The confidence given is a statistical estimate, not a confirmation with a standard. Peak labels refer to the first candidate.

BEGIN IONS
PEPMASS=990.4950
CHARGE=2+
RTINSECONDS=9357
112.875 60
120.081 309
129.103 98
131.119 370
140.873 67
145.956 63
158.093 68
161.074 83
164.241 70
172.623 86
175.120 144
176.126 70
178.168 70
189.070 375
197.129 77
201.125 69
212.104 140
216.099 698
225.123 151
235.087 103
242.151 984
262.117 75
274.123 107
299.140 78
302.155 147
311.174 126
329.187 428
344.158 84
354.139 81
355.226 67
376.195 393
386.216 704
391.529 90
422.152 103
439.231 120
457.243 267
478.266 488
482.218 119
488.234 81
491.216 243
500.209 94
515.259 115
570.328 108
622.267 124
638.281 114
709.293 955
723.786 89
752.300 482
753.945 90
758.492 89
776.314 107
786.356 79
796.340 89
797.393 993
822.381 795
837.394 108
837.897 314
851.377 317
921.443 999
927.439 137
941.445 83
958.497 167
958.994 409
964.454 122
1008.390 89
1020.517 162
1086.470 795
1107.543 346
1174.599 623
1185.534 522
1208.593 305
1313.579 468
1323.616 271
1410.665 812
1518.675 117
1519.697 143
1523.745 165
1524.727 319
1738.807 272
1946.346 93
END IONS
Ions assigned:
  175.120 y1 +R
  376.195 y3 +NS
  491.216 y4 +D
  622.267 y5 +M
  709.293 y6 +S
  822.381 y7 +L
  921.443 y8 +V
  1020.517 y9 +V
  1107.543 y10 +S
  1208.593 y11 +T
  1323.616 y12 +D
  1410.665 y13 +S
  1523.745 y14 +I
  1738.807 y16 +SQ
  242.151 b2 +LQ
  329.187 b3 +S
  457.243 b4 +Q
  570.328 b5 +I
  158.093 y1-17
  225.123 b2-17
  311.174 b3-18
  439.231 b4-18
  201.125 int. IS
  216.099 int. QS
  344.158 int. QSQ
Ranked matches:
1. LQSQISDTSVVLSMDNSR [0.99]
Modifications: none | Formula: C80H138N24O32S | Mass error: +6.3 ppm | Bond coverage: 15 of 17 | Residues whose order the peaks leave open: L1-Q2, N16-S17

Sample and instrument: Sampled organism(s): Homo sapiens. Experimental condition: material: cell line; strain: OVCA433. Precursor fragmentation: HCD.